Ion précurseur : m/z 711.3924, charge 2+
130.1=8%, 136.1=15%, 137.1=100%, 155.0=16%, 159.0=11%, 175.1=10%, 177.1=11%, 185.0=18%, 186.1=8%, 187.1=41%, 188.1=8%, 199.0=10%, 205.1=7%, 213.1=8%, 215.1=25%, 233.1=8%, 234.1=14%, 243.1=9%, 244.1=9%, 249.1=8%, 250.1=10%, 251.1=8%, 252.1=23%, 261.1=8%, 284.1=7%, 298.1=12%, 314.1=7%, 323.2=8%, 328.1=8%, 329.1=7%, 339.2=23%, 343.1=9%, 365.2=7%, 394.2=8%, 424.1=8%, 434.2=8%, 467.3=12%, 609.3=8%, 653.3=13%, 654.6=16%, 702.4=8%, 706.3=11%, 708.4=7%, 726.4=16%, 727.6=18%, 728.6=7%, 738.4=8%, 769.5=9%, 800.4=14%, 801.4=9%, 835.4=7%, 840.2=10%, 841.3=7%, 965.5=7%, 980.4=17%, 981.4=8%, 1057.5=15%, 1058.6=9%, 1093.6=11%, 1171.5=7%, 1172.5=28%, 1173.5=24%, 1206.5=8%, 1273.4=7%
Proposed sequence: LK[+8.0142]DGSLFWQSPK[+8.0142]
Match confidence: 0.99
Chemical formula: C54[13C]12H100N12[15N]4O18; Calculated mass: 1420.7685 Da; Bonds covered: 8 of 11; Protein match: Ubiquitin-like modifier-activating enzyme 6 (UBA6, A0AVT1); Residues: 728-739; Organism: Homo sapiens; Order not fixed by the main ion series: L1-K2, G4-L6
Fragment assignments: y1-H2O+ 137.1; y1+ 155.0; imm W 159.0; b2-NH3+ 233.1; y2-H2O+ 234.1; b2+ 250.1; y2+ 252.1; y3+ 339.2; b3+ 365.2; a4+ 394.2; y4+ 467.3; y5+ 653.3; precursor-H2O++ 702.4; b7+ 769.5; y6+ 800.4; y9+ 1057.5; y9+ isotope 1058.6; y10+ 1172.5; y10+ isotope 1173.5

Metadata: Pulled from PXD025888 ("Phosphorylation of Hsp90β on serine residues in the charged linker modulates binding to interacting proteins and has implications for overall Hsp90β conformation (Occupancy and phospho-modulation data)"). Material from Homo sapiens was analysed. Mass spectrometer: Orbitrap Fusion. MS2 resolution: low (0.5 m/z tolerance).